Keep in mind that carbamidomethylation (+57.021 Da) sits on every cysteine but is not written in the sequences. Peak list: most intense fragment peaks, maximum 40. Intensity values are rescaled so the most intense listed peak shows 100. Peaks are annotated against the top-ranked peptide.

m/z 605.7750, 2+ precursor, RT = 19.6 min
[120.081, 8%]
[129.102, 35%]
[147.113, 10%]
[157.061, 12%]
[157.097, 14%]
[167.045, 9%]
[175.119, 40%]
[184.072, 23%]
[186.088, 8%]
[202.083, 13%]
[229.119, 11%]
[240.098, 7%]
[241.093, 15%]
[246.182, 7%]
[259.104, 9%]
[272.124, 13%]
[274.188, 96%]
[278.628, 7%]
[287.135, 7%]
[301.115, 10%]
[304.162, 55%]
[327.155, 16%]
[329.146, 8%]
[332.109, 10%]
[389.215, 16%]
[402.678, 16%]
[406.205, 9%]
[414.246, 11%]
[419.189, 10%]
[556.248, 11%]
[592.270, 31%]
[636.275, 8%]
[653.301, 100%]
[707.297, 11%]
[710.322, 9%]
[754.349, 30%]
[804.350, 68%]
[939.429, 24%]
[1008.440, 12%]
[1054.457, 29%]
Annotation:
175.119  y1
304.162  y2
419.189  y3
556.248  y4
653.301  y5
327.155  y5(2+)
754.349  y6
939.429  y8
1054.457  y9
157.097  b1
272.124  b2
329.146  b3
287.135  y2-NH3
636.275  y5-NH3
129.102  a1
186.088  internal GQ
301.115  internal DGQ
Likeliest peptide: (carb)-LDGQTPHDER (99%)
PTMs: carbamylation on the N-terminus; Formula: C48H75N17O20; Mass error: -1.6 ppm; Intensity explained: 50%; Protein's organism: Homo sapiens; Observed mass: 1209.535 Da

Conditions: Source species: Homo sapiens. Sample details: clinical group: histologically normal; time: adult; material: CD4+ T cells; extract: basic reversed-phase peptide fractionation; method: basic reversed-phase fractionation, LTQ Orbitrap Elite; fraction: 04. The proteins were cleaved with trypsin. Peptides were fragmented with HCD.